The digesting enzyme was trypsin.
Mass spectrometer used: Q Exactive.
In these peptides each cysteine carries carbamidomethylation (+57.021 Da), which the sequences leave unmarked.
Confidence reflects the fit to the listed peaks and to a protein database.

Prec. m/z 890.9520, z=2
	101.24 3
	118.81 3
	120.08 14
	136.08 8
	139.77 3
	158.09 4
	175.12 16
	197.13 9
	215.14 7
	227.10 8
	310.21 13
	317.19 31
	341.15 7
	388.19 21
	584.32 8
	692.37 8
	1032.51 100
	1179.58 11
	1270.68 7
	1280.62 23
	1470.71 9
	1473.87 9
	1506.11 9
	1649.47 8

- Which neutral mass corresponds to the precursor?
  That works out to 1779.889 Da: (m/z − 1.00728) × 2.

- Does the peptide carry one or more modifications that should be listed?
  Yes (cyclisation to pyroglutamate on the N-terminus).

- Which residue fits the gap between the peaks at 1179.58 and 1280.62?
  The interval measures 101.04 and matches threonine (T), residue mass 101.05.

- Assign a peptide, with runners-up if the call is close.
  1. (-17.03)-QYLITFPNEFLDAAR (confidence 99%)

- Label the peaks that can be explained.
  120.08 → immonium F
136.08 → immonium Y
158.09 → y(1)-NH3
175.12 → y(1)
197.13 → int. IT-H2O
215.14 → int. IT
317.19 → y(3)
341.15 → int. PNE
388.19 → b(3)
584.32 → b(5)-H2O
692.37 → y(6)
1032.51 → y(9)
1179.58 → y(10)
1280.62 → y(11)

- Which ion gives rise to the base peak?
  That peak, m/z 1032.51, is y(9): the last 9 residues (PNEFLDAAR), charge 1+.

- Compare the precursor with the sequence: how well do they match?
  Taking 890.9489 as the calculated m/z, the error equals +3.5 ppm.

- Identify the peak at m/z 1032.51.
  The peak at m/z 1032.51 comes from y(9), that is, the last 9 residues (PNEFLDAAR), charge 1+.